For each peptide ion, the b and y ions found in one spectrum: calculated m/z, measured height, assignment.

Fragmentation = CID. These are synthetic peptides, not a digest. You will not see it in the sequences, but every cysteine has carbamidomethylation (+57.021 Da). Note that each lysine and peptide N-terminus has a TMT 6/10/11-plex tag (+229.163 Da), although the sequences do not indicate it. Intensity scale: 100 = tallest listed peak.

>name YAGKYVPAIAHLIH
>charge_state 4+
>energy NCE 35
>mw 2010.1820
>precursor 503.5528
#Product m/z;Int.;Annotation
156.077;4;y1
260.156;6;y4++
269.161;3;y2
295.674;6;y5++
352.216;5;y6++
382.245;4;y3
436.261;33;y8++
439.779;43;b4++
464.271;1;b2
485.795;4;y9++
497.640;1;y11+++
519.304;11;y4
521.292;66;b3
543.989;19;b11+++
570.845;100;b6++
581.683;21;b12+++
590.341;18;y5
619.371;18;b7++
654.889;71;b8++
703.425;8;y6
711.431;22;b9++
746.950;19;b10++
774.462;4;y7
871.515;16;y8
872.022;8;b12++
$$$$

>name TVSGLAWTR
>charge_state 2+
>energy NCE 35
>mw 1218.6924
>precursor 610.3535
#Product m/z;Int.;Annotation
175.119;6;y1
276.167;4;y2
331.218;26;b1
430.286;19;b2
445.248;12;y8++
462.246;6;y3
517.318;13;b3
533.283;9;y4
574.340;16;b4
646.367;3;y5
687.424;43;b5
703.389;17;y6
758.461;100;b6
790.421;45;y7
889.489;47;y8
944.540;33;b7
1045.588;24;b8
$$$$

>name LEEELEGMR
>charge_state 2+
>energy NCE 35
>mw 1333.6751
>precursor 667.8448
#Product m/z;Int.;Annotation
306.159;3;y2
343.254;43;b1
363.181;75;y3
432.200;4;y7++
472.297;30;b2
492.223;10;y4
496.721;4;y8++
601.339;37;b3
605.308;60;y5
730.382;71;b4
734.350;34;y6
843.466;30;b5
863.393;33;y7
972.509;100;b6
992.435;49;y8
1029.530;36;b7
1160.571;25;b8
$$$$

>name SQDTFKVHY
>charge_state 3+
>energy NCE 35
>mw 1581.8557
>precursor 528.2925
#Product m/z;Int.;Annotation
209.608;1;y3++
317.202;1;b1
319.140;22;y2
388.237;3;y4++
418.208;5;y3
445.261;1;b2
461.771;10;y5++
512.295;26;y6++
560.288;35;b3
569.808;4;y7++
583.335;54;b6++
632.869;100;b7++
633.838;100;y8++
661.335;4;b4
701.398;8;b8++
775.466;2;y4
808.404;1;b5
$$$$

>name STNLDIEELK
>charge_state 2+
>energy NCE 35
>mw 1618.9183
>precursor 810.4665
#Product m/z;Int.;Annotation
317.202;5;b1
376.276;18;y1
418.250;3;b2
430.768;3;y5++
488.282;3;y6++
489.360;23;y2
532.293;14;b3
601.845;1;y8++
618.402;21;y3
645.377;14;b4
747.445;20;y4
760.404;100;b5
860.529;77;y5
873.488;13;b6
975.556;25;y6
1002.531;21;b7
1088.640;11;y7
1131.573;28;b8
1202.683;9;y8
1244.657;17;b9
1303.731;10;y9
$$$$